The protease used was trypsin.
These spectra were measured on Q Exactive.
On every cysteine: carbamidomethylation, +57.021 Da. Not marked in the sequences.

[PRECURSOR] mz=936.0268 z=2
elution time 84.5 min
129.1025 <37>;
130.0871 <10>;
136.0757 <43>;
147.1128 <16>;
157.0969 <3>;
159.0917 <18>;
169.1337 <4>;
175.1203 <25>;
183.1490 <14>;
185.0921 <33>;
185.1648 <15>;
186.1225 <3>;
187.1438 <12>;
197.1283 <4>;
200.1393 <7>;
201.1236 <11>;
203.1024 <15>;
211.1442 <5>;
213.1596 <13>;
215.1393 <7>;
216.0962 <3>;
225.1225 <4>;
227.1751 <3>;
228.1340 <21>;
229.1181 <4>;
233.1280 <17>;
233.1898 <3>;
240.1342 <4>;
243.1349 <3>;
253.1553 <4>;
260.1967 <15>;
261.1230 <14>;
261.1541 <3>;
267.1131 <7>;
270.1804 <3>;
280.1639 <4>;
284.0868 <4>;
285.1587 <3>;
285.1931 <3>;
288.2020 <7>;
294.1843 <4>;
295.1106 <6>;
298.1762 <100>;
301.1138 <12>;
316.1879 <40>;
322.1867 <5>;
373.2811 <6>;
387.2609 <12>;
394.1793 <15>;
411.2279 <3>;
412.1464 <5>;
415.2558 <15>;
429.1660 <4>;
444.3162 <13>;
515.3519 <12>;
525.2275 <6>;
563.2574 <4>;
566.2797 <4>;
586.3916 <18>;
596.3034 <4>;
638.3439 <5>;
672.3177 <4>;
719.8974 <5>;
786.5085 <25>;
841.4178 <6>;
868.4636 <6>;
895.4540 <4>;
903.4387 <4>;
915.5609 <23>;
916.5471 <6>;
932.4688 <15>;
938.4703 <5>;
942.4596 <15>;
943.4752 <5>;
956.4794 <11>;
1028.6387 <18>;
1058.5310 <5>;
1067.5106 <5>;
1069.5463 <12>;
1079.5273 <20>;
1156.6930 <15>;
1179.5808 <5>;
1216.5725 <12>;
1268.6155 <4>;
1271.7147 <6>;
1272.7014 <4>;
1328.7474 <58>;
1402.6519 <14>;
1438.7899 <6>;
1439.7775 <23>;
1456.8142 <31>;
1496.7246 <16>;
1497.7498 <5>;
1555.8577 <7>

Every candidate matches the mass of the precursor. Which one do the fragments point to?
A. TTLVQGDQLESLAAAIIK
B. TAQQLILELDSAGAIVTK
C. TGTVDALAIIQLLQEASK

Result: A, TTLVQGDQLESLAAAIIK.

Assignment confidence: almost certain, 99%
Peaks accounted for:
129.1025 → y1-H2O
130.0871 → y1-NH3
147.1128 → y1
185.0921 → b2-H2O
185.1648 → int. LV-CO
187.1438 → int. TL-CO
197.1283 → int. TL-H2O
200.1393 → int. VQ-CO
201.1236 → int. SL
203.1024 → b2
213.1596 → int. LV
215.1393 → int. TL
225.1225 → int. LE-H2O
227.1751 → int. II
228.1340 → int. VQ
243.1349 → int. LE
260.1967 → y2
298.1762 → b3-H2O
301.1138 → int. QGD
316.1879 → b3
373.2811 → y3
387.2609 → a4
415.2558 → b4
444.3162 → y4
515.3519 → y5
586.3916 → y6
719.8974 → y14-H2O^2
786.5085 → y8
915.5609 → y9
1028.6387 → y10
1156.6930 → y11
1268.6155 → b12-NH3
1271.7147 → y12
1328.7474 → y13
1438.7899 → y14-H2O
1439.7775 → y14-NH3
1456.8142 → y14
1555.8577 → y15